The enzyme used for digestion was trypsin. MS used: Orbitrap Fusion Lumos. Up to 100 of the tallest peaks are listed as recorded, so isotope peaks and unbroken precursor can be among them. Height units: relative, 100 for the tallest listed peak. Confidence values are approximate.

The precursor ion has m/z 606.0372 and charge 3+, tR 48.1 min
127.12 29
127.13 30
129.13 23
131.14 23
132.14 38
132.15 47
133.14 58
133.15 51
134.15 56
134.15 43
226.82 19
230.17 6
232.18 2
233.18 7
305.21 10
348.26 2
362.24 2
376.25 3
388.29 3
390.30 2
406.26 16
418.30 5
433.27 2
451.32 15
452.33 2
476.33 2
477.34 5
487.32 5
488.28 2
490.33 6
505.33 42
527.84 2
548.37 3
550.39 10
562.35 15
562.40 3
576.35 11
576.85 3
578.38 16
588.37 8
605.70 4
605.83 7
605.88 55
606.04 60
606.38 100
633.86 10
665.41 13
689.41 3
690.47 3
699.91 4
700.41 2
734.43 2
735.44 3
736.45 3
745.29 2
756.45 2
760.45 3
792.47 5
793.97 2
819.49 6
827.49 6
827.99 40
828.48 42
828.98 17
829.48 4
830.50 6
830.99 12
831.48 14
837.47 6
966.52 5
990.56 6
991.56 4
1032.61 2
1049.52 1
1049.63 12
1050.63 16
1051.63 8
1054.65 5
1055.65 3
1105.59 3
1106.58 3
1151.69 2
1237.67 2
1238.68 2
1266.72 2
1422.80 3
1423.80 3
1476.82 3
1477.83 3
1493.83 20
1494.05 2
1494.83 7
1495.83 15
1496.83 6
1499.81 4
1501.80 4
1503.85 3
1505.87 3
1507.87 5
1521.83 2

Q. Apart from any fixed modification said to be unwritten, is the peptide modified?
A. Yes, record a TMTpro tag on the N-terminus, a TMTpro tag on K2, deamidation on N5 and a TMTpro tag on K8.

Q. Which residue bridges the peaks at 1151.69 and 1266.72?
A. gap=115.03; residue=aspartate (D); residue mass=115.03

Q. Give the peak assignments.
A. 451.32 is y1; 550.39 is y2; 665.41 is y3; 837.47 is y5; 966.52 is y6; 699.91 is y7²⁺; 418.30 is b1; 490.33 is b3²⁺; 1151.69 is b5; 576.35 is b5²⁺; 1266.72 is b6; 633.86 is b6²⁺; 390.30 is a1; 606.04 is parent³⁺; 305.21 is intact tag; 127.12 is reporter ion; 127.13 is reporter ion; 129.13 is reporter ion; 131.14 is reporter ion; 132.14 is reporter ion; 132.15 is reporter ion; 133.14 is reporter ion; 133.15 is reporter ion; 134.15 is reporter ion; 134.15 is reporter ion; 452.33 is y1 M+1; 576.85 is b5²⁺ M+1; 700.41 is y7²⁺ M+1

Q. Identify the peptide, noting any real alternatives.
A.
1) [+304.2071]-IK[+304.2071]EGN[+0.9840]DVK[+304.2071]: 0.98

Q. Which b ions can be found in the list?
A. b1, b3, b5 and b6.

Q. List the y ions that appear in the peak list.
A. y1, y2, y3, y5, y6 and y7.

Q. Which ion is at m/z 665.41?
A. m/z 665.41 is identified as y3, representing the last 3 residues (DVK), charge 1+.

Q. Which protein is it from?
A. Uncharacterized protein (Bd3702, Q6MH56), residues 228 to 235.